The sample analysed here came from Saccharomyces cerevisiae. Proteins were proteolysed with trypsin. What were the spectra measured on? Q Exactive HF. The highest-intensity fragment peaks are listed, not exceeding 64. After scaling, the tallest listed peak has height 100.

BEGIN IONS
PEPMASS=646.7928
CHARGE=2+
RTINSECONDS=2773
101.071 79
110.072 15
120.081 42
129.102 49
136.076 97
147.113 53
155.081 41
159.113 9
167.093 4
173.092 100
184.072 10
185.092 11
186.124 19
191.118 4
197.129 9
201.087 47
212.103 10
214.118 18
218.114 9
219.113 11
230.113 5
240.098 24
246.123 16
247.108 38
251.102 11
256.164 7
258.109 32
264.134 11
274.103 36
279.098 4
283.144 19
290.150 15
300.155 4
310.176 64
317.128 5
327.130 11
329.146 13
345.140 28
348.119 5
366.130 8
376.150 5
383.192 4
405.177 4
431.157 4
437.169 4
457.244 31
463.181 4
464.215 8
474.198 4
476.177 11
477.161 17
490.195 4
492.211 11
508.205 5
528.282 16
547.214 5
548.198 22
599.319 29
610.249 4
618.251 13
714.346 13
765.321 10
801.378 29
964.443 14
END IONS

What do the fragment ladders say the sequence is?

The precursor, m/z 646.7928 with charge state 2+, has neutral mass 1291.571 Da.

y fragments, read from the C-terminus, starting with one water and one proton (19.018):
y1 147.113: +128.095 = K
y2 310.176: +163.063 = Y
y3 457.244: +147.068 = F
y4 528.282: +71.038 = A
y5 599.319: +71.037 = A
y6 714.346: +115.027 = D
y7 801.378: +87.032 = S
y8 964.443: +163.065 = Y
Difference between MH+ and the last y ion: 328.14 = a gap, not read here

b ions in order from the N-terminus, measured from a proton (1.007):
b2 201.087: +200.080 = a gap, perhaps A + E
b3 329.146: +128.059 = Q
b4 492.211: +163.065 = Y

Combined: <gap 200.080>QYSDAAFYK. These steps give only the mass of each gap.

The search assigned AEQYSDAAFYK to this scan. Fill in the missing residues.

- AE: calculated 200.080, observed 200.080
The whole peptide comes to 1291.572 Da, against 1291.571 measured.

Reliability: near certain, 99%
Interpreted peaks:
* 147.113 = y1
* 310.176 = y2
* 457.244 = y3
* 528.282 = y4
* 599.319 = y5
* 714.346 = y6
* 801.378 = y7
* 964.443 = y8
* 201.087 = b2
* 329.146 = b3
* 492.211 = b4
* 129.102 = y1-H2O
* 474.198 = b4-H2O
* 173.092 = a2
* 464.215 = a4
* 191.118 = internal AF-CO
* 219.113 = internal AF
* 230.113 = internal EQ-CO
* 240.098 = internal EQ-H2O
* 251.102 = internal YS
* 258.109 = internal EQ
* 274.103 = internal SDA
* 290.150 = internal AAF
* 345.140 = internal SDAA
* 348.119 = internal YSD-H2O
* 366.130 = internal YSD
* 405.177 = internal DAAF
* 437.169 = internal YSDA
* 508.205 = internal EQYS
* 101.071 = imm(Q)
* 120.081 = imm(F)
* 136.076 = imm(Y)